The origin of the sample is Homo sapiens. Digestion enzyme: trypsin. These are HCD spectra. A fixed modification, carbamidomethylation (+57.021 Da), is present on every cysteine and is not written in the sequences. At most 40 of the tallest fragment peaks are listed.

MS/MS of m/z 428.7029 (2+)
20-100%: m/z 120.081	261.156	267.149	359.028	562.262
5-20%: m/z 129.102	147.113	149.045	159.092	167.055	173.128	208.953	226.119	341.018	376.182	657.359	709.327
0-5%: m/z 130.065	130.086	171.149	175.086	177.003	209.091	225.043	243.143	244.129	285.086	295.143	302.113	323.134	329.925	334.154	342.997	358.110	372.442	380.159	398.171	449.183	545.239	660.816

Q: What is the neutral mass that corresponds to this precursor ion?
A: 855.391 Da [(m/z − 1.00728) × 2].

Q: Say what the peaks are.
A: y1 (147.113); y2 (261.156); y3 (376.182); y4 (562.262); y5 (709.327); b2 (295.143); y1-H2O (129.102); y1-NH3 (130.086); y2-H2O (243.143); y2-NH3 (244.129); y4-NH3 (545.239); a2 (267.149); internal WD (302.113); internal FW (334.154); internal FWD (449.183); immonium F (120.081); immonium W (159.092)

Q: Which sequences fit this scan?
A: FFWDNK
Conf.: confident, 99%
Next best: none in contention

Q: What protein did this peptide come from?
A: Beclin-1 (BECN1, Q14457), residues 359 to 364.

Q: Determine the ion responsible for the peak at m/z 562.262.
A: Ion: y4. m/z: 562.262. Corresponds to the last 4 residues (WDNK), charge 1+.

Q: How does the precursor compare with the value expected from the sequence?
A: Theory gives m/z 428.7030; the error is then -0.3 ppm.

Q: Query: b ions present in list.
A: b2.